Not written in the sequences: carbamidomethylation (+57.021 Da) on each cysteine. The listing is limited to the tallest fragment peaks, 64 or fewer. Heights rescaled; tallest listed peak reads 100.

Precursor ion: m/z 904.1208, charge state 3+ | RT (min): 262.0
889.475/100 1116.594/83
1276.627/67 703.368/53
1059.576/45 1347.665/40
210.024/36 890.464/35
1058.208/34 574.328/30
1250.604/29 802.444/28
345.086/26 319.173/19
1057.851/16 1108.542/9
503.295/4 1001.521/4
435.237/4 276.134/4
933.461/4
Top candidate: GLFQAEDLYAAAIACGGLSVEAALGSR
ID confidence: very likely
Modifications: only the fixed ones; Calculated mass: 2709.3432 Da; Error: -1.0 ppm; Matched intensity: 76%; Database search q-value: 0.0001; Protein: Histidine ammonia-lyase (hutH, Q88CZ7); Organism: Pseudomonas putida; Neutral mass: 2709.341 Da; Order not fixed by the main ion series: G1-A10, G17-L18, A23-L24, G25-R27
Peak assignments:
889.475/100(y9) 1116.594/83(y12)
1276.627/67(y13) 703.368/53(y7)
1059.576/45(y11) 1347.665/40(y14)
210.024/36(?) 890.464/35(?)
1058.208/34(?) 574.328/30(y6)
1250.604/29(b12) 802.444/28(y8)
345.086/26(?) 319.173/19(y3)
1057.851/16(?) 1108.542/9(b10)
503.295/4(y5) 1001.521/4(?)
435.237/4(?) 276.134/4(int(FQ))
933.461/4(?)

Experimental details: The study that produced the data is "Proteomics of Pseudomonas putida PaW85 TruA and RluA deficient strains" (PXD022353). The sample analysed here came from Pseudomonas putida KT2440. Sample conditions: strain: PaW85 (KT2440 isogenic); material: whole cells; genotype: truA deletion; medium: M9 glucose + casamino acids; time: mid-log phase. The proteins had been digested by trypsin. Instrument used: LTQ Orbitrap XL.